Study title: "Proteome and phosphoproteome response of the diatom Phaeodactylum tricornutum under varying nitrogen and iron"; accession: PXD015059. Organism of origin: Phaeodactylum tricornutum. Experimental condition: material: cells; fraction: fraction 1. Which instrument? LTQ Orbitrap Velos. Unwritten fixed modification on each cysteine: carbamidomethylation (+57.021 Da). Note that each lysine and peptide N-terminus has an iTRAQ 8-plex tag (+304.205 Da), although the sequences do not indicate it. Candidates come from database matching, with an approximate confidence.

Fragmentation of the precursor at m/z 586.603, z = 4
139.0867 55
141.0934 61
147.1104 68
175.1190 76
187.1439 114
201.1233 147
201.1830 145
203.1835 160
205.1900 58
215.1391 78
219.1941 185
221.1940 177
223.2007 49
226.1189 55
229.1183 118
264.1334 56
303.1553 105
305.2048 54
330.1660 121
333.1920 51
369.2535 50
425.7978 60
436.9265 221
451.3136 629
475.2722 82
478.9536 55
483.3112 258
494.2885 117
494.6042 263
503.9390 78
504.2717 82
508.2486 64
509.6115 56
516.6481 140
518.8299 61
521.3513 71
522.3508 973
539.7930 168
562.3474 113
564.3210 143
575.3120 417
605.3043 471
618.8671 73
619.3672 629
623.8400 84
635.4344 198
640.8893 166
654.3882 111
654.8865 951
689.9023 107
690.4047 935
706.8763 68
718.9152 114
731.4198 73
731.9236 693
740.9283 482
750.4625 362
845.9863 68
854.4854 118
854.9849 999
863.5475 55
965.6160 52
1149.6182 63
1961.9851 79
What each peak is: {"y1": 451.3136, "y2": 522.3508, "y3": 635.4344, "y4": 750.4625, "y5": 863.5475, "b1^2": 369.2535, "b2^2": 425.7978, "b3": 965.6160, "b3^2": 483.3112, "b4^2": 518.8299, "b5^2": 562.3474, "b6^2": 619.3672, "b7^2": 654.8865, "b8^2": 690.4047, "b9^2": 740.9283, "b11^2": 854.9849, "b9-H2O^2": 731.9236, "b11-H2O^2": 845.9863, "int. TL-CO": 187.1439, "int. LD-CO": 201.1233, "int. TL": 215.1391, "int. LD": 229.1183, "int. TLD": 330.1660}
Interpretation: KLDASNAATLDIAK (secure)
Mods: only the fixed ones; Formula: C82[13C]21H179N26[15N]3O31; Calculated monoisotopic mass: 2342.3937 Da; Matched intensity: 63%; Cleavages seen: 13 of 13; Neutral mass: 2342.383 Da; Order not fixed by the main ion series: none